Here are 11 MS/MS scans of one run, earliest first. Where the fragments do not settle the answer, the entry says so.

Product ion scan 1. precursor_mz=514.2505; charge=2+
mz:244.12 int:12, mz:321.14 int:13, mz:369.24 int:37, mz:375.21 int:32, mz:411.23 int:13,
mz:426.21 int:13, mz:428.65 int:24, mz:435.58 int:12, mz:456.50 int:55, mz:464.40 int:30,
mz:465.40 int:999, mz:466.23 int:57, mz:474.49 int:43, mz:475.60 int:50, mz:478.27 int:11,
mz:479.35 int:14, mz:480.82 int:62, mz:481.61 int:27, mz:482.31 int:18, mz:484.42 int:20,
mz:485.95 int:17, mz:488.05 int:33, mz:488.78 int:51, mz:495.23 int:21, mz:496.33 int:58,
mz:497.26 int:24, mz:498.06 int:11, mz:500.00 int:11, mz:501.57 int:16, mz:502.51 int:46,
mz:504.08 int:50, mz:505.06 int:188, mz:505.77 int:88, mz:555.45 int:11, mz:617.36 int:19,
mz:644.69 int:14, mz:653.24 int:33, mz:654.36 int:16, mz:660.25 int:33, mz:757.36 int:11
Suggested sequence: unidentified

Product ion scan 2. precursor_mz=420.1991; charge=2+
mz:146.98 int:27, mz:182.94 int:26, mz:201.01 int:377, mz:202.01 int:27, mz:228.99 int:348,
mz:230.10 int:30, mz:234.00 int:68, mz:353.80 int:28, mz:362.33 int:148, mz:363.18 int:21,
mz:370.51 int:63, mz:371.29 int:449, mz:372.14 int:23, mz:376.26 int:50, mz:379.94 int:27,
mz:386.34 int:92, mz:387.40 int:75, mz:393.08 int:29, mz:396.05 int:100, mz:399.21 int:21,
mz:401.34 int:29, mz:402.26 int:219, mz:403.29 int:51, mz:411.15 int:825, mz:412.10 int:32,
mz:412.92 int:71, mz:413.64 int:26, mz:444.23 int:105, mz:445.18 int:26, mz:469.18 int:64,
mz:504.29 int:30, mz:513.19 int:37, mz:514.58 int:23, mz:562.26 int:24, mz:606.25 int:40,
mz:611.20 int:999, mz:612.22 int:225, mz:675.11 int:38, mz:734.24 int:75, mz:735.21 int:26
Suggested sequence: DLS[Phospho]PISK 0.65 / IDS[Phospho]TPVK 0.05
Identified fragments (first sequence): 611.20: y5+; 411.15: p-H2O++; 371.29: p-H3PO4++; 201.01: a2+; 228.99: b2+; 612.22: y5+ isotope; 444.23: y4+; 396.05: b3+; 234.00: y2+; 606.25: b5+; 513.19: y5-H3PO4+; 146.98: y1+; 445.18: y4+ isotope

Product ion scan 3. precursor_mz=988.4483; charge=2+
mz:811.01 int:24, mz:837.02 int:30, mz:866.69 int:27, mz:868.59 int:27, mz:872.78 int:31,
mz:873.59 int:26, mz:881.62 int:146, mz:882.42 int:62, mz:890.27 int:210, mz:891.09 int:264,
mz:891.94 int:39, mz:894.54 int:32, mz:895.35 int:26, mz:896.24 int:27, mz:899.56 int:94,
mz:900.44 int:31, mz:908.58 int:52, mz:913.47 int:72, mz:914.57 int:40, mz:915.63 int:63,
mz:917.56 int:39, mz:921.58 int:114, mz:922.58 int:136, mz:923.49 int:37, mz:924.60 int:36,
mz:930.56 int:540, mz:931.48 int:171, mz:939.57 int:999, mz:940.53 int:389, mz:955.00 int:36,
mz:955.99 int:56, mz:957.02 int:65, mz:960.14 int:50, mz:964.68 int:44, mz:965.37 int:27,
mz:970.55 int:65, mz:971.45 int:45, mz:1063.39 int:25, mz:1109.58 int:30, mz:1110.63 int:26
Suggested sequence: unknown

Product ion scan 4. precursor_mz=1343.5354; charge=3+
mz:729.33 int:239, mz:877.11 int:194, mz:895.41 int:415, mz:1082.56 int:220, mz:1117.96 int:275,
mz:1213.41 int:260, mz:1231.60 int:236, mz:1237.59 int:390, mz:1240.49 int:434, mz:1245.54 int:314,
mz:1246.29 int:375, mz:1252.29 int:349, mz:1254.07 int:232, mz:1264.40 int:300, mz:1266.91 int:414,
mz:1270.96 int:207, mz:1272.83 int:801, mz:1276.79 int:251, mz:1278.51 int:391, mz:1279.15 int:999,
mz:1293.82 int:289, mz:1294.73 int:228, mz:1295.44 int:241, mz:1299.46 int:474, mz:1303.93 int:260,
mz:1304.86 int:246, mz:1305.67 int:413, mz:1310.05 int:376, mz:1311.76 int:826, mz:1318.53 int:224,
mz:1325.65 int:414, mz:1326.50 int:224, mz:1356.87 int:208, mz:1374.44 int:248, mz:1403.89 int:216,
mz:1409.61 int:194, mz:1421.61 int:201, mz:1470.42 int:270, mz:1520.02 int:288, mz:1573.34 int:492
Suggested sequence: no reliable match

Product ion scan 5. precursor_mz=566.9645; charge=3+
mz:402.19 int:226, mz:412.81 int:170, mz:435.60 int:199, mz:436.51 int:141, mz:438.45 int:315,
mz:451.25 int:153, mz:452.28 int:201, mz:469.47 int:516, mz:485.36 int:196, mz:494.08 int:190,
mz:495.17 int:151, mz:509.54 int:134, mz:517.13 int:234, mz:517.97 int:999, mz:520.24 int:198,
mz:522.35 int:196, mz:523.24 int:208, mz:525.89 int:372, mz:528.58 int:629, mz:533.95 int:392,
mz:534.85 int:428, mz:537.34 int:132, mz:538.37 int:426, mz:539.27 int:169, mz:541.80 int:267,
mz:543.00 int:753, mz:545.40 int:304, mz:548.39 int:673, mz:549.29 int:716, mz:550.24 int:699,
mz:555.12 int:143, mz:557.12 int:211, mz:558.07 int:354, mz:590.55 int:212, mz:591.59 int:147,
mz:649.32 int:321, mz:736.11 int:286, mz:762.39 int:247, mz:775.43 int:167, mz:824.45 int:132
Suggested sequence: DIKPQLELIEDEEK 0.65
Identified fragments: 469.47: b8++; 525.89: b9++; 649.32: y5+; 438.45: y7++; 736.11: y12++; 762.39: y6+; 590.55: b10++; 520.24: y4+; 412.81: b7++; 824.45: b7+

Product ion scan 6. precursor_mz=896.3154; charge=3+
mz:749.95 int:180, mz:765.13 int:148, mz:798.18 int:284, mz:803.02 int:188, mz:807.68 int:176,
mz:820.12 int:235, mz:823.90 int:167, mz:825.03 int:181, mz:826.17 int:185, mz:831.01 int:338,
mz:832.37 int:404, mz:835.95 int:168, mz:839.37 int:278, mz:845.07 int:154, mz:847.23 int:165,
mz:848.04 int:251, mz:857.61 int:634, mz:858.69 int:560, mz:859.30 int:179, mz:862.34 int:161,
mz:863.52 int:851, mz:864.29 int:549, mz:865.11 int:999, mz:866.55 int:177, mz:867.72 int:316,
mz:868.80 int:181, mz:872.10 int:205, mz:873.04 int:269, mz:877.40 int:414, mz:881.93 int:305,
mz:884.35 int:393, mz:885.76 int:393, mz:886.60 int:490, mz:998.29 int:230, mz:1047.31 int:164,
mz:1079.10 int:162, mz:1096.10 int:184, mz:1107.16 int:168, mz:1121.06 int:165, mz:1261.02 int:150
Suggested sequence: unassigned

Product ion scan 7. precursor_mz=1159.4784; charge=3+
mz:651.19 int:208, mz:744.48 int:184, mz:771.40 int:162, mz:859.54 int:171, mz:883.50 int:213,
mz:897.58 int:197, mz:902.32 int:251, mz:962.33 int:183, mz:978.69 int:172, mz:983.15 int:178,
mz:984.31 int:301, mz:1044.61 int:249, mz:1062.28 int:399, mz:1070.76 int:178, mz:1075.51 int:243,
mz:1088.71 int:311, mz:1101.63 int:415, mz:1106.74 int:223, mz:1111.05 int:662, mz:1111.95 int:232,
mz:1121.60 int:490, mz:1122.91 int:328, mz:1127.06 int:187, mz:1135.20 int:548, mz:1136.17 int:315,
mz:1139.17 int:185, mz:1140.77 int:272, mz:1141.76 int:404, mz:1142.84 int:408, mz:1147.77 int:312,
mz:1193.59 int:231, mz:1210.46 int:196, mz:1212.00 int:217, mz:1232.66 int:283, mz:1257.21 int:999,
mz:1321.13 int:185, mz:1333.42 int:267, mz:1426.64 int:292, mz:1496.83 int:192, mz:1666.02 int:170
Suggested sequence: none found

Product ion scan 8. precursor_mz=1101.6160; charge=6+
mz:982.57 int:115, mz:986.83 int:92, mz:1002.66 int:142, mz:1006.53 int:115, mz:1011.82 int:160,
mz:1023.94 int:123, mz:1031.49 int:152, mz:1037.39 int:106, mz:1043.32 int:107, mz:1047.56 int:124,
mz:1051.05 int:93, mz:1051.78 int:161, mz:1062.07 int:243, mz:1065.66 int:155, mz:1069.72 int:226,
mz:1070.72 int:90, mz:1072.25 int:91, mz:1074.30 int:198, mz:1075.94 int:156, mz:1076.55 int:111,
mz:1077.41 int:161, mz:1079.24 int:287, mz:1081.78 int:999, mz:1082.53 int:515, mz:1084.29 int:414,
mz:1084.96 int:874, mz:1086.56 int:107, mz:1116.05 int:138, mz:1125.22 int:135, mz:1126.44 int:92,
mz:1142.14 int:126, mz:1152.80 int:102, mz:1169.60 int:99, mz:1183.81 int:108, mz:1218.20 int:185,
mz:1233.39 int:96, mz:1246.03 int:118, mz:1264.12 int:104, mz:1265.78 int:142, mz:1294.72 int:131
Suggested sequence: unassigned

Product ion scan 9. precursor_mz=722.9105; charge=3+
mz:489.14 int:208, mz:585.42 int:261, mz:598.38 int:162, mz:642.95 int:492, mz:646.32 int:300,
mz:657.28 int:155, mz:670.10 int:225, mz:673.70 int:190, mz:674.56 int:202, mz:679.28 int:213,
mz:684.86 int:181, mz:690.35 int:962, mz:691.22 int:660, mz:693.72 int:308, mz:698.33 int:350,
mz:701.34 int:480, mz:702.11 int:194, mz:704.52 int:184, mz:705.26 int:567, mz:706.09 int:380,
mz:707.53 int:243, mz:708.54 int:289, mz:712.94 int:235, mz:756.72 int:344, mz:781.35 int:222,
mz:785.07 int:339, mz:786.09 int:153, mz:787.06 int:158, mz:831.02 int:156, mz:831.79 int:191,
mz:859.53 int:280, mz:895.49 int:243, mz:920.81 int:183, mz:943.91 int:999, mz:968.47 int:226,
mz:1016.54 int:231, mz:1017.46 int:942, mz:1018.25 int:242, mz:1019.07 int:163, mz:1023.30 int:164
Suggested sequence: unassigned

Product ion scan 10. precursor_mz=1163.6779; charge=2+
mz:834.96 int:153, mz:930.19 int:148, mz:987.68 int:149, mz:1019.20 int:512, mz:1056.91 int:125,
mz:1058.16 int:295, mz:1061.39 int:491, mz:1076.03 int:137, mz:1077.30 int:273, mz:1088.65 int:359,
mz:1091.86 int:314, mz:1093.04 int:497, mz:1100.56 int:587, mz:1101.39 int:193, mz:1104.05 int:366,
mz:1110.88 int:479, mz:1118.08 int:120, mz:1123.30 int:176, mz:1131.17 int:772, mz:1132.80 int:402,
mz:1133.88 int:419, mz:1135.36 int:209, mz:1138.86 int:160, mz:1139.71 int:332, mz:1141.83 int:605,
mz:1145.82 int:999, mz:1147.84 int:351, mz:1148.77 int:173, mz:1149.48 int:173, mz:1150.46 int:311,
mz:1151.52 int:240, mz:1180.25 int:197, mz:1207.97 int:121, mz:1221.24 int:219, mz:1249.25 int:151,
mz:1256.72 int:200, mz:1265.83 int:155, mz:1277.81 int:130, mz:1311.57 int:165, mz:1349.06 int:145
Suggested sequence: no reliable match

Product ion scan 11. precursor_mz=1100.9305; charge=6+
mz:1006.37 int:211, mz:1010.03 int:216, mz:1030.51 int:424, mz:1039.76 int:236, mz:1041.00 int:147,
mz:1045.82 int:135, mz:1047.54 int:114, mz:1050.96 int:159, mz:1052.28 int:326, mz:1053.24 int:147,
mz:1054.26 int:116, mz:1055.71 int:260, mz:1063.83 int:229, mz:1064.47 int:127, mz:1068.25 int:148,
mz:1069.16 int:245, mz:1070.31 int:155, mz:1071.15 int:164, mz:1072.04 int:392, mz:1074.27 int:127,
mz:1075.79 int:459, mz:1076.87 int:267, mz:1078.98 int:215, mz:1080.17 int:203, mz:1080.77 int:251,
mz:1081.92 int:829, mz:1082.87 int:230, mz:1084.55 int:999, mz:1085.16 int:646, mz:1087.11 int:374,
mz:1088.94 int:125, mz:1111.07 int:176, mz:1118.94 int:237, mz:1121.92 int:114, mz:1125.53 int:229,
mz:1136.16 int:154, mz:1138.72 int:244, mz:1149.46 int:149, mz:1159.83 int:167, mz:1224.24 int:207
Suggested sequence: unassigned

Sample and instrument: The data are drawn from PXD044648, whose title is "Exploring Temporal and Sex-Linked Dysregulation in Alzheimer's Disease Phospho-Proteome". The sample was sourced from Mus musculus. Experimental condition: material: hippocampus; time: 9 months of age; extract: TiO2-enriched phosphopeptides. Protease: trypsin. Mass spectrometer: LTQ Orbitrap Elite. Fragmentation method: CID. Expect fragment mass errors of up to 0.5 m/z.